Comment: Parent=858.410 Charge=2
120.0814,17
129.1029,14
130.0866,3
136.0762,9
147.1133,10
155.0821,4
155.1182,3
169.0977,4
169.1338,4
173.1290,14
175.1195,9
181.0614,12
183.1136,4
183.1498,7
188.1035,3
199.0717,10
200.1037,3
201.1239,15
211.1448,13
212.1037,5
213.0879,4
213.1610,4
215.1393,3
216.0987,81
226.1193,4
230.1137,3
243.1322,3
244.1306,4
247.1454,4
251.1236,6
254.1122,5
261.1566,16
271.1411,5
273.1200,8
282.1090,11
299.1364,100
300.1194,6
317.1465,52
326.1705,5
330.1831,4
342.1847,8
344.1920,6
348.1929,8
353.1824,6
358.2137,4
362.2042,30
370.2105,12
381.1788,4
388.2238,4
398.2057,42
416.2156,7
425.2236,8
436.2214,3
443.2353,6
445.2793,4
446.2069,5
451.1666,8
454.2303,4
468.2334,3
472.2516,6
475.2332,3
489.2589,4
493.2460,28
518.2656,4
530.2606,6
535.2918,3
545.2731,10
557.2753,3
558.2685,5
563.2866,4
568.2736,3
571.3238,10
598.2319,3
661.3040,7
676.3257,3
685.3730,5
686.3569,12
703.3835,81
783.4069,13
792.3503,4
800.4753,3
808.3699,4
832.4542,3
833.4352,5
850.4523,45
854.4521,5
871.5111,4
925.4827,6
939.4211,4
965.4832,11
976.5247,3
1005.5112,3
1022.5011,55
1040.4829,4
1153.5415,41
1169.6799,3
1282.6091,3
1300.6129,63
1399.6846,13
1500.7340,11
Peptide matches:
* SQTVFMGDFPLMTNK [99%]
Formula: C76H118N18O23S2; Share of listed intensity explained: 77%; Backbone bonds with an ion: 12 of 14; Order not shown by the fragments: S1-Q2, P10-L11
Fragment ions: {"147.1133": "y1", "261.1566": "y2", "362.2042": "y3", "493.2460": "y4", "703.3835": "y6", "850.4523": "y7", "965.4832": "y8", "1022.5011": "y9", "1153.5415": "y10", "1300.6129": "y11", "1399.6846": "y12", "1500.7340": "y13", "216.0987": "b2", "317.1465": "b3", "416.2156": "b4", "563.2866": "b5", "129.1029": "y1-H2O", "130.0866": "y1-NH3", "244.1306": "y2-NH3", "344.1920": "y3-H2O", "475.2332": "y4-H2O", "685.3730": "y6-H2O", "686.3569": "y6-NH3", "568.2736": "y10-H2O++", "1282.6091": "y11-H2O", "199.0717": "b2-NH3", "299.1364": "b3-H2O", "300.1194": "b3-NH3", "398.2057": "b4-H2O", "545.2731": "b5-H2O", "188.1035": "a2", "388.2238": "a4", "535.2918": "a5", "173.1290": "int(TV-CO)", "183.1136": "int(TV-H2O)", "183.1498": "int(PL-CO)", "201.1239": "int(TV)", "211.1448": "int(PL)", "212.1037": "int(QT-H2O)", "230.1137": "int(QT)", "247.1454": "int(VF)", "330.1831": "int(TVF-H2O)", "342.1847": "int(PLM)", "348.1929": "int(TVF)", "358.2137": "int(FPL)", "443.2353": "int(PLMT)", "451.1666": "int(FMGD)", "557.2753": "int(PLMTN)", "120.0814": "imm F"}

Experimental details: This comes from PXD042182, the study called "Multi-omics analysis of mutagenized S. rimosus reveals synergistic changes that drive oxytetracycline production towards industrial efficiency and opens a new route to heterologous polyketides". organism=Streptomyces rimosus subsp. rimosus. Sample conditions: material: cells. The digestion used trypsin. The peptides were measured on Q Exactive HF. Note that fragments of known charge are reported as if singly charged.